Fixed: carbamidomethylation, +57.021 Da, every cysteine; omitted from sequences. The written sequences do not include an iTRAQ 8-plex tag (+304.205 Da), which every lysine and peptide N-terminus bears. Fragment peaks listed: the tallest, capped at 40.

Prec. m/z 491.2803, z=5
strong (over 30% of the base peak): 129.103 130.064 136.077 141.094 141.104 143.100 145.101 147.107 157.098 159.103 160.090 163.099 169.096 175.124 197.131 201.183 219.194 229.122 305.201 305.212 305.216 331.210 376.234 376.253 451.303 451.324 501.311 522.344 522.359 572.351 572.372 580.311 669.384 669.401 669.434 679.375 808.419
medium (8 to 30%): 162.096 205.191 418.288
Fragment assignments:
y3: 331.210
y5: 501.311
y6: 572.351
y7: 669.401
b1: 376.253
b3: 580.311
b4: 679.375
b5: 808.419
whole tag: 305.212
Likeliest peptide: AM(+15.99)GVELDLSDKPAGLGVR (0.90)
Modifications: oxidation on M2 | Molecular formula: C92[13C]14H182N28[15N]2O33S | Theoretical neutral mass: 2451.3617 Da | Mass error: +1.4 ppm | Matched intensity: 26% | Bond coverage: 8 of 17 | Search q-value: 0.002 | Measured neutral mass: 2451.365 Da

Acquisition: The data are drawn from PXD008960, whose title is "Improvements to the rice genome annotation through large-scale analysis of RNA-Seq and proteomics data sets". The sample originates from Oryza sativa. Proteins were proteolysed with trypsin.